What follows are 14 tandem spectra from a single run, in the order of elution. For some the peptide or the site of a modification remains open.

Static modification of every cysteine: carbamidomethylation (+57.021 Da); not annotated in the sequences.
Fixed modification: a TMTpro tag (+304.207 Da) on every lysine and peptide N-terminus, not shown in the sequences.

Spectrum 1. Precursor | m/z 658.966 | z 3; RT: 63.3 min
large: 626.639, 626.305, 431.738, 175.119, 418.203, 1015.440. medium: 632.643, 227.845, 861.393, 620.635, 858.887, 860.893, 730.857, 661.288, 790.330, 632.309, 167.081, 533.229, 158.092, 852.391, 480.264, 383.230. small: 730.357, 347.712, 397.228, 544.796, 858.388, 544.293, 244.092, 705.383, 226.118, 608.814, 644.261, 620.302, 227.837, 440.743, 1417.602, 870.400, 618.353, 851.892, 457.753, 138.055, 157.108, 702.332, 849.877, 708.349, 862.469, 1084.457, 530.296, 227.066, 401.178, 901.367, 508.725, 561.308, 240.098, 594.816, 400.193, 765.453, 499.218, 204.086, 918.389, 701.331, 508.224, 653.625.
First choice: RSSSAS(ph)PQEQDQDR (firm)
Labelled peaks: 157.11 -> y1-H2O | 158.09 -> y1-NH3 | 175.12 -> y1 | 226.12 -> int. PQ | 244.09 -> int. QD | 397.23 -> b5++ | 400.19 -> y3-H2O | 401.18 -> y3-NH3 | 418.20 -> y3 | 431.74 -> b6-H3PO4++ | 480.26 -> b7-H3PO4++ | 499.22 -> y8-H2O++ | 508.22 -> y8++ | 508.73 -> y8++ M+1 | 533.23 -> y4 | 544.29 -> b8-H3PO4++ | 544.80 -> b8-H3PO4++ M+1 | 608.81 -> b9-H3PO4++ | 618.35 -> b3-NH3 | 626.31 -> p-H3PO4+++ | 644.26 -> y5-NH3 | 661.29 -> y5 | 705.38 -> b4-NH3 | 730.36 -> b11-H3PO4++ | 730.86 -> b11-H3PO4++ M+1 | 790.33 -> y6 | 851.89 -> b13-H3PO4++ | 852.39 -> b13-H3PO4++ M+1 | 862.47 -> b6-H3PO4 | 901.37 -> y7-NH3 | 918.39 -> y7 | 1015.44 -> y8 | 1084.46 -> y9-H3PO4

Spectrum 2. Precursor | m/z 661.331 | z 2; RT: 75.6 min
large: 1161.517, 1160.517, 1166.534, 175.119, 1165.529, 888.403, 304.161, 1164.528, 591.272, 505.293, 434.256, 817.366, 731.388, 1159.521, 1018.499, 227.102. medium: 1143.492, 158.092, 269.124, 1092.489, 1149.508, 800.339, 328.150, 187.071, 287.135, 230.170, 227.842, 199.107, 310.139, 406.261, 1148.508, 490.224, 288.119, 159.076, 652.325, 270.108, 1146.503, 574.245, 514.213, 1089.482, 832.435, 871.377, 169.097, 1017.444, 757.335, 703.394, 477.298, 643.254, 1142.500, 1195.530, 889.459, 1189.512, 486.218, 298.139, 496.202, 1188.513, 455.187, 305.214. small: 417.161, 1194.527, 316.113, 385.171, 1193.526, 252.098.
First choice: EAPETGEER (firm)
Labelled peaks: 158.09 -> y1-NH3 | 159.08 -> int. TG | 169.10 -> int. AP | 175.12 -> y1 | 187.07 -> int. GE | 199.11 -> int. PE-CO | 227.10 -> int. PE | 270.11 -> int. ETG-H2O | 287.14 -> y2-NH3 | 288.12 -> int. ETG | 298.14 -> int. APE | 304.16 -> y2 | 305.21 -> intact tag | 310.14 -> int. PET-H2O | 316.11 -> int. GEE | 328.15 -> int. PET | 385.17 -> int. PETG | 406.26 -> a1 | 417.16 -> int. ETGE | 434.26 -> b1 | 477.30 -> a2 | 490.22 -> y4 | 505.29 -> b2 | 514.21 -> int. PETGE | 574.25 -> y5-NH3 | 591.27 -> y5 | 643.25 -> int. PETGEE | 652.33 -> p-H2O++ | 703.39 -> a4 | 731.39 -> b4 | 800.34 -> y7-NH3 | 817.37 -> y7 | 832.44 -> b5 | 871.38 -> y8-NH3 | 888.40 -> y8 | 889.46 -> b6 | 1018.50 -> b7

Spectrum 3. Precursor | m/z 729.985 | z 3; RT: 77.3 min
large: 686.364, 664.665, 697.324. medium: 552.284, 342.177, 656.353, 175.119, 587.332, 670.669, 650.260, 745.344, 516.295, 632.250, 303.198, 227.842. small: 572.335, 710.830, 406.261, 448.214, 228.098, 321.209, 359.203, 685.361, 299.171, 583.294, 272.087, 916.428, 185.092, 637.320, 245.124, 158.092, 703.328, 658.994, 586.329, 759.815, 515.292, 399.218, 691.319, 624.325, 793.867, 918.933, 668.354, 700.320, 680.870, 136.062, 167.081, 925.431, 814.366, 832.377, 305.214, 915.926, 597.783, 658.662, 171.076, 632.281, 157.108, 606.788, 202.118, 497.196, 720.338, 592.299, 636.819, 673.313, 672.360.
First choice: TPS(ph)PES(ph)HRSPAEGSER (tentative) or TPS(ph)PESHRS(ph)PAEGSER (tentative)
The fragments leave the site open.
Labelled peaks (best match): 157.11 -> y1-H2O | 158.09 -> y1-NH3 | 175.12 -> y1 | 305.21 -> intact tag | 406.26 -> b1 | 448.21 -> y4 | 572.34 -> b3-H3PO4 | 597.78 -> y11-H3PO4++ | 673.31 -> b9-H3PO4++ | 697.32 -> p-H3PO4+++ | 710.83 -> y13-H3PO4++ | 745.34 -> y7 | 759.82 -> y13++ | 814.37 -> y8-H2O | 832.38 -> y8

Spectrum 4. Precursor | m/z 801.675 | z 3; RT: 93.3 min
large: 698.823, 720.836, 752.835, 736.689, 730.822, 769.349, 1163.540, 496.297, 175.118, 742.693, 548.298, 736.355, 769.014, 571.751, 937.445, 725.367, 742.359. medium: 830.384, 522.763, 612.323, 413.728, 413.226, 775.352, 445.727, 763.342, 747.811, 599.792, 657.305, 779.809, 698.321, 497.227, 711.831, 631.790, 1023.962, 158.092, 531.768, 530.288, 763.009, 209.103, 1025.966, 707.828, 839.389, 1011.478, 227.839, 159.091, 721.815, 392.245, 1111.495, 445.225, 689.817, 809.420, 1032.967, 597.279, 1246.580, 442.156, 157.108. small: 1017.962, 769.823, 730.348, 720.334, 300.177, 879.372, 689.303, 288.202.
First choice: SSS(ph)PCRT(ph)PEPDNDAHLR (good) or SS(ph)SPCRT(ph)PEPDNDAHLR (speculative)
The fragments leave the site open.
Labelled peaks (best match): 157.11 -> y1-H2O | 158.09 -> y1-NH3 | 175.12 -> y1 | 288.20 -> y2 | 392.25 -> b1 | 442.16 -> int. PDND | 496.30 -> y4 | 548.30 -> b3-H3PO4 | 571.75 -> b7-H3PO4++ | 725.37 -> y6 | 769.01 -> p-H3PO4+++ | 769.35 -> p-H3PO4+++ M+1 | 830.38 -> y14-H3PO4++ | 879.37 -> y14++ | 937.45 -> y8 | 1163.54 -> y10 | 1246.58 -> y11-H3PO4

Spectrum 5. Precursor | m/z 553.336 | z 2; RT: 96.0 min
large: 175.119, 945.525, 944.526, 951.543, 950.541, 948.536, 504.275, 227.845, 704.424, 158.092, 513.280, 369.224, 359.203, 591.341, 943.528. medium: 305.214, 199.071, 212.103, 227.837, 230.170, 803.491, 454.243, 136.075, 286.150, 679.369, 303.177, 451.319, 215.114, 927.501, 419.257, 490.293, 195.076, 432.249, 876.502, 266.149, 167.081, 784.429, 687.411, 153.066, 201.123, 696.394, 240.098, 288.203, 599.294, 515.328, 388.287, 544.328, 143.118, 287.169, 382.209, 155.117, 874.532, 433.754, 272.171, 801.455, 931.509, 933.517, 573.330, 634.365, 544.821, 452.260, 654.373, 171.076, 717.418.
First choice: NATLVAGR (firm)
Labelled peaks: 158.09 -> y1-NH3 | 175.12 -> y1 | 215.11 -> y2-NH3 | 286.15 -> y3-NH3 | 303.18 -> y3 | 305.21 -> intact tag | 419.26 -> b1 | 490.29 -> b2 | 515.33 -> y5 | 544.33 -> p-H2O++ | 544.82 -> p-NH3++ | 573.33 -> b3-H2O | 591.34 -> b3 | 687.41 -> y7 | 704.42 -> b4 | 803.49 -> b5 | 874.53 -> b6

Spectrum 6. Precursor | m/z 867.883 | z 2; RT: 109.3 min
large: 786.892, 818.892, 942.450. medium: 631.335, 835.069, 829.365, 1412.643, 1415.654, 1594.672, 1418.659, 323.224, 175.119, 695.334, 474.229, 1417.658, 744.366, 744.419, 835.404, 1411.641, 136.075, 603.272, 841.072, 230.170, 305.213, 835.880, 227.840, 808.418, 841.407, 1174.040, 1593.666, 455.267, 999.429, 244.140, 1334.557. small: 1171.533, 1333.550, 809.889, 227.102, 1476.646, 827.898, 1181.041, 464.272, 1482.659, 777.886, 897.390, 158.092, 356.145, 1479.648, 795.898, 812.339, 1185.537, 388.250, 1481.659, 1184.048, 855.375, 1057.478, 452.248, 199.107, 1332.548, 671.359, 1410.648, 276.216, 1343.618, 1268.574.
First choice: M(ox)QDIPEETES(ph)R (good)
Labelled peaks: 158.09 -> y1-NH3 | 175.12 -> y1 | 244.14 -> y2-H3PO4 | 305.21 -> intact tag | 356.15 -> int. PEE | 452.25 -> b1 | 474.23 -> y4-H3PO4 | 603.27 -> y5-H3PO4 | 631.34 -> b3-CH4SO | 695.33 -> b3 | 744.42 -> b4-CH4SO | 808.42 -> b4 | 818.89 -> p-H3PO4++ | 829.37 -> y7-H3PO4 | 835.88 -> p-CH4SO++ | 942.45 -> y8-H3PO4 | 1057.48 -> y9-H3PO4 | 1185.54 -> y10-H3PO4

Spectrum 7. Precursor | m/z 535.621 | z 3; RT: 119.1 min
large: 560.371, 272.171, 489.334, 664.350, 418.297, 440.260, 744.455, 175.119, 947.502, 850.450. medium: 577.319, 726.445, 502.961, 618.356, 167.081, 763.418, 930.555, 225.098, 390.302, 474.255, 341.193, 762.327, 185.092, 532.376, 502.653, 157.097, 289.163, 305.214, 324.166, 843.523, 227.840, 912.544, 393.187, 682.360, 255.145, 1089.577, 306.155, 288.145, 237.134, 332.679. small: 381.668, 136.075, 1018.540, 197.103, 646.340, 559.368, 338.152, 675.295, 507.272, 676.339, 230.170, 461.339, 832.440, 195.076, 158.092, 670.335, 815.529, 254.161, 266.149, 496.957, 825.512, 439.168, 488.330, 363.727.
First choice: LAAPSVSHVS(ph)PR (firm)
Labelled peaks: 157.10 -> int. PS-CO | 158.09 -> y1-NH3 | 167.08 -> int. PS-H2O | 175.12 -> y1 | 185.09 -> int. PS | 197.10 -> int. SH-CO | 225.10 -> int. SH | 237.13 -> int. HV | 254.16 -> y2-H2O | 255.15 -> y2-NH3 | 272.17 -> y2 | 289.16 -> y5-H3PO4++ | 305.21 -> intact tag | 306.16 -> int. VSH-H2O | 324.17 -> int. VSH | 332.68 -> y6-H3PO4++ | 338.15 -> y5++ | 341.19 -> y3-H3PO4 | 381.67 -> y6++ | 390.30 -> a1 | 418.30 -> b1 | 439.17 -> y3 | 440.26 -> y4-H3PO4 | 461.34 -> a2 | 474.26 -> y9-H3PO4++ | 489.33 -> b2 | 502.96 -> p-H3PO4+++ | 532.38 -> a3 | 560.37 -> b3 | 577.32 -> y5-H3PO4 | 618.36 -> b10-H3PO4++ | 664.35 -> y6-H3PO4 | 675.30 -> y5 | 726.45 -> b5-H2O | 744.46 -> b5 | 762.33 -> y6 | 763.42 -> y7-H3PO4 | 815.53 -> a6 | 825.51 -> b6-H2O | 843.52 -> b6 | 850.45 -> y8-H3PO4 | 912.54 -> b7-H2O | 930.56 -> b7 | 947.50 -> y9-H3PO4 | 1018.54 -> y10-H3PO4 | 1089.58 -> y11-H3PO4

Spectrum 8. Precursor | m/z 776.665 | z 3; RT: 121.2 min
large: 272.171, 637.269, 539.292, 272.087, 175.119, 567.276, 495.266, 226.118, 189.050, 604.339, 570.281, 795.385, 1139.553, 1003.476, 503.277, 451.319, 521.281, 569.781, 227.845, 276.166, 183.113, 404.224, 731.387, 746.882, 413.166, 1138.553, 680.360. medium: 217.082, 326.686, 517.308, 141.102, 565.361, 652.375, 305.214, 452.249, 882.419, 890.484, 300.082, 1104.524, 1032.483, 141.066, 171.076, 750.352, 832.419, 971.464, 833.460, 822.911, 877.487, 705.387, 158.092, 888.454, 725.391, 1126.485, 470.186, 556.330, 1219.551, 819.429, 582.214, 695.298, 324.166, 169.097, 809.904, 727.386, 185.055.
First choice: M(ox)DIDSEDTDS(ph)NTSLQTR (firm)
Labelled peaks: 158.09 -> y1-NH3 | 175.12 -> y1 | 276.17 -> y2 | 305.21 -> intact tag | 404.22 -> y3 | 452.25 -> b1 | 503.28 -> b2-CH4SO | 517.31 -> y4 | 567.28 -> b2 | 604.34 -> y5 | 680.36 -> b3 | 705.39 -> y6 | 731.39 -> b4-CH4SO | 795.39 -> b4 | 819.43 -> y7 | 882.42 -> b5 | 888.45 -> y8-H3PO4 | 1003.48 -> y9-H3PO4 | 1104.52 -> y10-H3PO4 | 1126.49 -> b7 | 1219.55 -> y11-H3PO4

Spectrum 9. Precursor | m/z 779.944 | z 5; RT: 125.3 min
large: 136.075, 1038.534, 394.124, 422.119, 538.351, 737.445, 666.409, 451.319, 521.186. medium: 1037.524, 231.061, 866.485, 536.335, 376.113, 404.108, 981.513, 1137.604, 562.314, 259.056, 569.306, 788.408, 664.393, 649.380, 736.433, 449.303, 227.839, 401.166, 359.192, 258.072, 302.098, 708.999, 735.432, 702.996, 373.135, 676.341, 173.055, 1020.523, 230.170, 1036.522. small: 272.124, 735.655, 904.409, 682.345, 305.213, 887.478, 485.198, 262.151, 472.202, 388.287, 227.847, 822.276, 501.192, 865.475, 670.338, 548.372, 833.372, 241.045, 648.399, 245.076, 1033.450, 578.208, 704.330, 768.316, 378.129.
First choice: QEPEVNGGSGDAVPSGNEVSENM(ox)EEEAENQAESR (tentative)
Labelled peaks: 262.15 -> y2 | 305.21 -> intact tag | 562.31 -> b2 | 704.33 -> y6 | 788.41 -> b4 | 833.37 -> y7 | 887.48 -> b5 | 904.41 -> y8 | 1033.45 -> y9

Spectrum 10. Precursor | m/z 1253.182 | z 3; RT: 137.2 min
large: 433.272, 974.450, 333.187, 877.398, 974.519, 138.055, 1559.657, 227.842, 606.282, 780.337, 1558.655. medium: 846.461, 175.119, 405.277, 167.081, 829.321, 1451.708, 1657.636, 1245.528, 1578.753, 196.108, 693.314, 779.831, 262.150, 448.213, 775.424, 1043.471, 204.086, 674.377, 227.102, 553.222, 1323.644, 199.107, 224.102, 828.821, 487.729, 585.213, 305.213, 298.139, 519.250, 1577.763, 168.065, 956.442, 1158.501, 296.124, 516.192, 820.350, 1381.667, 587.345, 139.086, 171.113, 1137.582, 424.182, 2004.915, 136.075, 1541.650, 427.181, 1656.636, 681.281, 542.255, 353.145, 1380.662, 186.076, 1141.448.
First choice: QPGSTAQYDAGAGS(ph)PEAEPTDSDS(ph)PPSSSADASR (firm)
Labelled peaks: 136.08 -> immonium Y | 171.11 -> int. PT-CO | 175.12 -> y1 | 199.11 -> int. PT | 227.10 -> int. PE | 262.15 -> y2 | 298.14 -> int. PEA | 305.21 -> intact tag | 333.19 -> y3 | 405.28 -> a1 | 427.18 -> int. PEAE | 433.27 -> b1 | 448.21 -> y4 | 487.73 -> y10++ | 516.19 -> int. PTDSD | 519.25 -> y5 | 542.26 -> int. PGSTAQ | 587.35 -> b3 | 606.28 -> y6 | 674.38 -> b4 | 693.31 -> y7 | 775.42 -> b5 | 779.83 -> y16-H3PO4++ | 780.34 -> y16-H3PO4++ M+1 | 828.82 -> y16++ | 829.32 -> y16++ M+1 | 846.46 -> b6 | 877.40 -> y9 | 956.44 -> y10-H2O | 974.45 -> y10 | 974.52 -> b7 | 1043.47 -> y11-H3PO4 | 1137.58 -> b8 | 1141.45 -> y11 | 1158.50 -> y12-H3PO4 | 1245.53 -> y13-H3PO4 | 1323.64 -> b10 | 1380.66 -> b11 | 1381.67 -> b11 M+1 | 1451.71 -> b12 | 1558.66 -> y16-H3PO4 | 1559.66 -> y16-H3PO4 M+1 | 1656.64 -> y16

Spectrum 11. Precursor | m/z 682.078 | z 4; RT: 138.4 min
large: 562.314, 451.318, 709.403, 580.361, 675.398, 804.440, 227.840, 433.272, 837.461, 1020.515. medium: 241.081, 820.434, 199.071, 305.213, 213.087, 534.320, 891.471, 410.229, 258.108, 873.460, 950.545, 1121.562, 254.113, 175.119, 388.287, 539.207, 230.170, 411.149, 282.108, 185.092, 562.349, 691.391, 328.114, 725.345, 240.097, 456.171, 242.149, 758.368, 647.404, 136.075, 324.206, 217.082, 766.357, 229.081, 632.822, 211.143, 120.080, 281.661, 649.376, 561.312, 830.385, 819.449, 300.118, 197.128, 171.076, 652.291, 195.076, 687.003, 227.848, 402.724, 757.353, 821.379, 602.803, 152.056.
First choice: QEIESETT(ph)SEEQIQEEK (tentative) or QEIESETTS(ph)EEQIQEEK (speculative) or QEIESET(ph)TSEEQIQEEK (speculative)
The fragments leave the site open.
Labelled peaks (best match): 199.07 -> int. ES-H2O | 217.08 -> int. ES | 240.10 -> int. EQ-H2O | 242.15 -> int. QI | 258.11 -> int. EQ | 305.21 -> intact tag | 410.23 -> y4-H2O++ | 433.27 -> b1 | 451.32 -> y1 | 534.32 -> a2 | 562.31 -> b2 | 562.35 -> y2-H2O | 580.36 -> y2 | 647.40 -> a3 | 675.40 -> b3 | 691.39 -> y3-H2O | 709.40 -> y3 | 804.44 -> b4 | 819.45 -> y4-H2O | 820.43 -> y4-NH3 | 837.46 -> y4 | 873.46 -> b5-H2O | 891.47 -> b5 | 950.55 -> y5 | 1020.52 -> b6 | 1121.56 -> b7

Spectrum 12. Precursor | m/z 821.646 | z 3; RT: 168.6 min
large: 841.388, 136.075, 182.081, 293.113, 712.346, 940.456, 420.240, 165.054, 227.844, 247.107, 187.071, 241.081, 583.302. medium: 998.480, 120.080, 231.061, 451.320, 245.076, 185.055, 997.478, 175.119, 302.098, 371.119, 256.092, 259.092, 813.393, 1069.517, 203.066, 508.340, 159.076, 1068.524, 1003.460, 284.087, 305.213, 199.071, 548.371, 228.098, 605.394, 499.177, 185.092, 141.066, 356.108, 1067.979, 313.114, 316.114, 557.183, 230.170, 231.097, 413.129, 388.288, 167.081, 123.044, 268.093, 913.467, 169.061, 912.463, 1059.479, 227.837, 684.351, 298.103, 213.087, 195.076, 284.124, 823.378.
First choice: DYEEVGADS(ph)ADGEDEGEEY (good)
Labelled peaks: 136.08 -> immonium Y | 159.08 -> int. AD-CO | 182.08 -> y1 | 187.07 -> int. AD | 231.10 -> int. EE-CO | 241.08 -> int. EE-H2O | 245.08 -> int. ED | 259.09 -> int. EE | 284.09 -> int. DGE-H2O | 293.11 -> y2-H2O | 298.10 -> int. EGE-H2O | 302.10 -> int. DGE | 305.21 -> intact tag | 316.11 -> int. EGE | 420.24 -> b1 | 583.30 -> b2 | 684.35 -> a3 | 712.35 -> b3 | 813.39 -> a4 | 823.38 -> b4-H2O | 841.39 -> b4 | 912.46 -> a5 | 913.47 -> a5 M+1 | 940.46 -> b5 | 997.48 -> b6 | 998.48 -> b6 M+1 | 1068.52 -> b7

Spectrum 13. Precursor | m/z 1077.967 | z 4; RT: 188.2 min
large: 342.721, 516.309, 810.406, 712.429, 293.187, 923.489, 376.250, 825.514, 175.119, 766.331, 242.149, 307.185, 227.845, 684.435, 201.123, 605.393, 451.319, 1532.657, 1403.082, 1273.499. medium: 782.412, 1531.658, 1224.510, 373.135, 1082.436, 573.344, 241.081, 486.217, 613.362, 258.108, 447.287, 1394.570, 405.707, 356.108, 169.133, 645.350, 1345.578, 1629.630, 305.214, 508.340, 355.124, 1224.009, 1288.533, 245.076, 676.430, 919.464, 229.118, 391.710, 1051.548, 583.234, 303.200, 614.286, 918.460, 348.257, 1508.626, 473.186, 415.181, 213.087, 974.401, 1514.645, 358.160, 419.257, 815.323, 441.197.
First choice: AAS(ph)PVLQEDIDIEGVQSEGQDNGAEDS(ph)GDTEDELRR (good)
Labelled peaks: 175.12 -> y1 | 201.12 -> int. DI-CO | 229.12 -> int. DI | 242.15 -> int. LQ | 245.08 -> int. ED | 258.11 -> int. QE | 305.21 -> intact tag | 348.26 -> a1 | 355.12 -> int. QED-H2O | 358.16 -> int. EDI | 373.14 -> int. QED | 376.25 -> b1 | 415.18 -> int. DIEG | 447.29 -> b2 | 473.19 -> int. EDID | 486.22 -> int. LQED | 516.31 -> b3-H3PO4 | 573.34 -> y4 | 613.36 -> b4-H3PO4 | 614.29 -> b3 | 712.43 -> b5-H3PO4 | 766.33 -> y14-H3PO4++ | 782.41 -> a5 | 810.41 -> b5 | 815.32 -> y14++ | 825.51 -> b6-H3PO4 | 918.46 -> y7 | 919.46 -> y7 M+1 | 923.49 -> b6 | 1051.55 -> b7 | 1531.66 -> y14-H3PO4 | 1532.66 -> y14-H3PO4 M+1 | 1629.63 -> y14

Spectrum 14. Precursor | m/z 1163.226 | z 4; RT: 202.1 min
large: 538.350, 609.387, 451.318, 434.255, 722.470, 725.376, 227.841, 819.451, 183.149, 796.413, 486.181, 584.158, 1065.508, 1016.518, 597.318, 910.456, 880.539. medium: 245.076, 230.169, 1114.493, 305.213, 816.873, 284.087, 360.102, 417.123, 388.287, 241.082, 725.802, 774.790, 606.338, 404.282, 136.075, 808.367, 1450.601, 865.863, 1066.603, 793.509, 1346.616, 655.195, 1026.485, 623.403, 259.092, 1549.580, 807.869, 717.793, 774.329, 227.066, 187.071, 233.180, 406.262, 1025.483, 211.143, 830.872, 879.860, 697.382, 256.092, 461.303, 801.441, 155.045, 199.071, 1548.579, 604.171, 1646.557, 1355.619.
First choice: EYQANDS(ph)DS(ph)DGPILYTDDEDEDEDEDGSGESALASK (good)
Labelled peaks: 136.08 -> immonium Y | 183.15 -> int. PI-CO | 187.07 -> int. GE | 211.14 -> int. PI | 227.07 -> int. DE-H2O | 245.08 -> int. DE | 305.21 -> intact tag | 360.10 -> int. DDE | 406.26 -> a1 | 417.12 -> int. DEDG | 434.26 -> b1 | 451.32 -> y1 | 538.35 -> y2 | 597.32 -> b2 | 609.39 -> y3 | 697.38 -> a3 | 722.47 -> y4 | 725.38 -> b3 | 793.51 -> y5 | 796.41 -> b4 | 880.54 -> y6 | 910.46 -> b5 | 1025.48 -> b6 | 1026.49 -> b6 M+1 | 1066.60 -> y8 | 1548.58 -> b11-H3PO4 | 1549.58 -> b11-H3PO4 M+1 | 1646.56 -> b11

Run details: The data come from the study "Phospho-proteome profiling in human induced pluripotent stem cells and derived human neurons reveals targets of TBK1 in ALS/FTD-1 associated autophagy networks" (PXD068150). organism=Homo sapiens. Recorded for this sample: method: TMTpro 18-plex, Orbitrap HCD MS2. Enzyme used for proteolysis: trypsin. Fragmentation was carried out by HCD.